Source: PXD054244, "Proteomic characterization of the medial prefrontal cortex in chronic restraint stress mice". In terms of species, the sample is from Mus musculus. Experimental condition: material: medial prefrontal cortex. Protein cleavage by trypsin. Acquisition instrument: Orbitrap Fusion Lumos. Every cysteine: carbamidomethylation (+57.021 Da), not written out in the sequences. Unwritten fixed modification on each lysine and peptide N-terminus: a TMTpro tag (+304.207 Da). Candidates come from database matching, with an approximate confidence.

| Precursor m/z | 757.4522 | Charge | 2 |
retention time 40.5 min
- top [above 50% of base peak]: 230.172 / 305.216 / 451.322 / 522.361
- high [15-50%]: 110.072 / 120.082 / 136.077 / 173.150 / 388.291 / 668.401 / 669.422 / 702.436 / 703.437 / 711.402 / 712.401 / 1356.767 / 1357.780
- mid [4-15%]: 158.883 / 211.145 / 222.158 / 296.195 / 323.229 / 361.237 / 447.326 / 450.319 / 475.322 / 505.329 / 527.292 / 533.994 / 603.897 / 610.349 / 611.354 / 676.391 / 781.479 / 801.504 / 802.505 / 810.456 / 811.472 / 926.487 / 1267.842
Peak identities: 305.216 = tag ion; 447.326 = a2; 451.322 = y1; 475.322 = b2; 611.354 = y2; 703.437 = b4; 712.401 = y3; 802.505 = b5; 811.472 = y4
Top hit: GLLDVTCK 99%
Modified residues: only the fixed ones
Chemical formula: C54[13C]14H118N12[15N]4O19S
Error: +4.5 ppm
Bond coverage: 5 of 7